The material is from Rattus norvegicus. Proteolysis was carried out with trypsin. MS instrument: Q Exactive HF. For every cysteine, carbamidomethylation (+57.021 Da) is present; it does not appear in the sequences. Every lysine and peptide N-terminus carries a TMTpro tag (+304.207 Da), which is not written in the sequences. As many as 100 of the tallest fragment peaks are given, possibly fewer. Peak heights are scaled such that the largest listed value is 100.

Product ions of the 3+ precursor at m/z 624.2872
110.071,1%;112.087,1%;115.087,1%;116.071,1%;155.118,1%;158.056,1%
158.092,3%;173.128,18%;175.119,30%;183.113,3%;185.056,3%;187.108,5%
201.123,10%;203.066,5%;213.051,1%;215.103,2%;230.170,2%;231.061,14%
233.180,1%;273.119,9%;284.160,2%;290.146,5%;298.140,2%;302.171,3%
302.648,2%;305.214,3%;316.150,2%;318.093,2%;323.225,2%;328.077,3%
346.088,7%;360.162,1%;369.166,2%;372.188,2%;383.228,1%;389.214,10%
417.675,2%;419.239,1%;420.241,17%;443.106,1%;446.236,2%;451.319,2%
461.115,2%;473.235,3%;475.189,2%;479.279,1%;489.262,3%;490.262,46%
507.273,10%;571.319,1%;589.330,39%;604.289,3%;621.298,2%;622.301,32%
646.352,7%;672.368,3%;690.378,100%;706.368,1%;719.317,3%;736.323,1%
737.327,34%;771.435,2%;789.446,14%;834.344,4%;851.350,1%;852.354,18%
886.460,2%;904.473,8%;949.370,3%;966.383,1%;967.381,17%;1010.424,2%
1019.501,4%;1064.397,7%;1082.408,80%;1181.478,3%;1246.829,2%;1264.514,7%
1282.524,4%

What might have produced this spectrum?
DSDDDDDVTVTVDR
Confidence: high, 99%
Other contenders: none found

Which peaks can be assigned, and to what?
* 112.087 = immonium R-NH3
* 158.092 = y1-NH3+
* 173.128 = int(VT-CO)
* 175.119 = y1+
* 183.113 = int(VT-H2O)
* 185.056 = int(SD-H2O)
* 187.108 = int(DV-CO)
* 201.123 = int(VT)
* 203.066 = int(SD)
* 215.103 = int(DV)
* 231.061 = int(DD)
* 273.119 = y2-NH3+
* 284.160 = int(TVT-H2O)
* 290.146 = y2+
* 298.140 = int(DVT-H2O)
* 302.171 = int(TVT)
* 305.214 = whole tag
* 316.150 = int(DVT)
* 318.093 = int(SDD)
* 346.088 = int(DDD)
* 372.188 = y3-NH3+
* 389.214 = y3+
* 420.241 = b1+
* 461.115 = int(DDDD)
* 473.235 = y4-NH3+
* 479.279 = a2+
* 489.262 = b2-H2O+
* 490.262 = y4+
* 507.273 = b2+
* 571.319 = y5-H2O+
* 589.330 = y5+
* 604.289 = b3-H2O+
* 622.301 = b3+
* 672.368 = y6-H2O+
* 690.378 = y6+
* 719.317 = b4-H2O+
* 737.327 = b4+
* 771.435 = y7-H2O+
* 789.446 = y7+
* 834.344 = b5-H2O+
* 852.354 = b5+
* 886.460 = y8-H2O+
* 904.473 = y8+
* 949.370 = b6-H2O+
* 967.381 = b6+
* 1019.501 = y9+
* 1064.397 = b7-H2O+
* 1082.408 = b7+
* 1181.478 = b8+
* 1264.514 = b9-H2O+
* 1282.524 = b9+